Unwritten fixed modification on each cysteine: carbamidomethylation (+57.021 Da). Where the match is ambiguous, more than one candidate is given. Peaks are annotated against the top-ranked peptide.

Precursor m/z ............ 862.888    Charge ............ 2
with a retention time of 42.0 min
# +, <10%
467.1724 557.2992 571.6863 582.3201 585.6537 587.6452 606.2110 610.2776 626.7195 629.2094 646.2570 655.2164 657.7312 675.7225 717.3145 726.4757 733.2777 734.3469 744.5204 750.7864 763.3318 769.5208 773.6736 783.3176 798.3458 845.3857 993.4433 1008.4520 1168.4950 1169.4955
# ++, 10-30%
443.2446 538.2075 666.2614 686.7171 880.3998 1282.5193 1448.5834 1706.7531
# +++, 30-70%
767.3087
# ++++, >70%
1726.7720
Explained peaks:
  467.17 y3
  538.21 y4
  666.26 y5
  767.31 y6
  880.40 y7
  1008.45 y8
  1168.50 y9
  1282.52 y10
  443.24 b4
  557.30 b5
  717.31 b6
  845.39 b7
  1169.50 y9 13C
Best hit: LSLENCQLTQACCK, 99%
Modified residues: only the fixed ones | Chemical formula: C68H117N21O25S3 | Calculated mass: 1723.7692 Da | Share of listed intensity explained: 41% | Bonds covered: 8 of 13 | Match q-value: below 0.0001 | Order not fixed by the main ion series: L1-E4, C12-K14

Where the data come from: This one is from Bos taurus. Proteins were proteolysed with trypsin. Instrument = timsTOF.